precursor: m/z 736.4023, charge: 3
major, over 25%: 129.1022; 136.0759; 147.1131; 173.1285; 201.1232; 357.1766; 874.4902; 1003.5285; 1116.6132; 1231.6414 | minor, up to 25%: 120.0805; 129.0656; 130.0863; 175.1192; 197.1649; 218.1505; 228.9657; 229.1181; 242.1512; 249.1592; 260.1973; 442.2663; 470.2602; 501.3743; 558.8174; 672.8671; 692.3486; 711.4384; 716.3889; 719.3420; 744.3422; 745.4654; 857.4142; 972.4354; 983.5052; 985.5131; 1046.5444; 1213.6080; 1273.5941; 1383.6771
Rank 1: KLLQEVISSYSDKDIQAAAK - 90%
Modified residues: none; Chemical formula: C97H163N25O33; Error: +0.3 ppm; Explained intensity: 51%; Cleavages seen: 7 of 19; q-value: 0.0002; Order not fixed by the main ion series: K1-L2, L3-V6, S8-Y10, S11-K13, D14-A18
Identified fragments: [(129.1022, "y1-H2O"), (130.0863, "y1-NH3"), (136.0759, "immonium Y"), (147.1131, "y1"), (201.1232, "y2-NH3"), (218.1505, "y2"), (357.1766, "QEV internal"), (470.2602, "LQEV internal"), (692.3486, "y13 2+"), (711.4384, "b6"), (716.3889, "y7"), (983.5052, "y18 2+"), (1046.5444, "y10"), (1231.6414, "b11-NH3"), (1383.6771, "y13")]

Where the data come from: Sample conditions: organism: Metallosphaera javensis and Candidatus Micrarchaeota ARM-1; material: whole cells; treatment: co-culture with symbiont ARM-1. Proteins were proteolysed with trypsin. Peptides were fragmented with HCD and the spectra were recorded on Orbitrap Exploris 480.